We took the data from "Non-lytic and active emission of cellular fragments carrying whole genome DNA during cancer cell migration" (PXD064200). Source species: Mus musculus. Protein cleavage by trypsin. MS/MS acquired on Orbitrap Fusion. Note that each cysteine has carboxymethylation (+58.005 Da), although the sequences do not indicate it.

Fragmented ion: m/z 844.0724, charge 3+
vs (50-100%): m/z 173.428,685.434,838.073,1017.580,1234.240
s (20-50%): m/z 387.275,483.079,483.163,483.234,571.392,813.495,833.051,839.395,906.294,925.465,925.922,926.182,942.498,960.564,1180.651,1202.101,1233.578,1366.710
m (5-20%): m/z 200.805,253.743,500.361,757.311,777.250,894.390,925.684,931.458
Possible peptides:
- QNCDQFEKLGEYGFQNALIVR, 99%
Modified residues: only the fixed ones
Calculated monoisotopic mass: 2529.1958 Da
Share of listed intensity explained: 50%
Backbone bonds with an ion: 10 of 20
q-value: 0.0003
Protein: Albumin (ALB, P02769)
Precursor neutral mass: 2529.195 Da
Residues whose order the peaks leave open: Q1-Q5, F6-L9, G10-E11, I19-R21
Peak annotations:
y3+ 387.275
y4+ 500.361
y5+ 571.392
y6+ 685.434
b12++ 757.311
b6-NH3+ 777.250
y7+ 813.495
precursor-H2O+++ 838.073
b7-NH3+ 906.294
y16++ 942.498
y8+ 960.564
y9+ 1017.580
y10+ 1180.651
y12+ 1366.710